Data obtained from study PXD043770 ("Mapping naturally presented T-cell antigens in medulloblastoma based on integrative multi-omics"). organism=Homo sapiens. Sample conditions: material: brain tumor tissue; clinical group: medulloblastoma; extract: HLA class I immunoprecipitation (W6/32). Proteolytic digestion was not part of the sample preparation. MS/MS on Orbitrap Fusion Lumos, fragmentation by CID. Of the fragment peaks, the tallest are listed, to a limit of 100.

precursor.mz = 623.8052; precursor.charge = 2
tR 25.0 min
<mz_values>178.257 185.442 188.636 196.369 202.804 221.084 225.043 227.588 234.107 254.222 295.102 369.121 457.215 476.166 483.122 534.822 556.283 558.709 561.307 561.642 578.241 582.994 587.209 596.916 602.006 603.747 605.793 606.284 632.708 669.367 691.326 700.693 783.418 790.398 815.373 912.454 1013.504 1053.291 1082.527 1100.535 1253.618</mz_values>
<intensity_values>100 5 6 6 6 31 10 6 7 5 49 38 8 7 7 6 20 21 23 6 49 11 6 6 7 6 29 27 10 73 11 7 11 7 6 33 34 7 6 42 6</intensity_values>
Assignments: b6 at 669.37; y5 at 578.24; b10 at 1100.54; b9 at 1013.50; b8 at 912.45; b5 at 556.28; y6 at 691.33; b7 at 783.42; b4 at 457.22; y2 at 234.11; y7 at 790.40; b10-H2O at 1082.53
Top candidate: RDGQVINETSQ (secure, 99%)
PTMs: none; Formula: C49H83N17O21; Calculated mass: 1245.5949 Da; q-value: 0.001; Protein's organism: Homo sapiens; Observed mass: 1245.596 Da; Order not fixed by the main ion series: R1-Q4